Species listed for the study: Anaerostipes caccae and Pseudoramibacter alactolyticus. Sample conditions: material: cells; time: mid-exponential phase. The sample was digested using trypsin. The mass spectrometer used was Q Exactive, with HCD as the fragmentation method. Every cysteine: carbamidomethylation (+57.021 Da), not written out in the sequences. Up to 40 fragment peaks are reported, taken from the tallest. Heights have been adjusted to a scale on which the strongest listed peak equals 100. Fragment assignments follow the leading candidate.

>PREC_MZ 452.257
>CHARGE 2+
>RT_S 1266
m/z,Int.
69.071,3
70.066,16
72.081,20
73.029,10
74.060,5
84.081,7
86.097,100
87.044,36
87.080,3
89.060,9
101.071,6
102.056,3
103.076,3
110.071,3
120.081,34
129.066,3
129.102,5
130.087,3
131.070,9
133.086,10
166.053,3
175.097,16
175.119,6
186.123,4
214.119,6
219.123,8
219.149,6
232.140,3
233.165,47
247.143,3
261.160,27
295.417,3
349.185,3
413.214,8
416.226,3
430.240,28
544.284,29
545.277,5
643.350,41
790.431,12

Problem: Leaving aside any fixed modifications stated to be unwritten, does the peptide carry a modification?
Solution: Modifications to report: none.

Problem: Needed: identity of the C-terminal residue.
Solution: It is arginine (R).

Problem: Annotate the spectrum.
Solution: immonium P (70.066), immonium V (72.081), immonium T (74.060), immonium L/I (86.097), immonium F (120.081), y1 (175.119), internal-VN-CO (186.123), internal-VN (214.119), internal-FV-CO (219.149), y2 (232.140), a2 (233.165), internal-FV (247.143), b2 (261.160), y4-NH3 (413.214), y4 (430.240), y5 (544.284), y6 (643.350)

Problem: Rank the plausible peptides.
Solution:
  IFVNPTGR (prob. 99%)

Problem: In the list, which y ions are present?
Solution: y1, y2, y4, y5 and y6.

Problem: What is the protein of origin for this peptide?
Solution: S-adenosylmethionine synthase (metK, E6MFN3, Pseudoramibacter alactolyticus), residues 228 to 235.

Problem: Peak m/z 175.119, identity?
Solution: At m/z 175.119 the ion is y1, which denotes the last residue (R), charge 1+.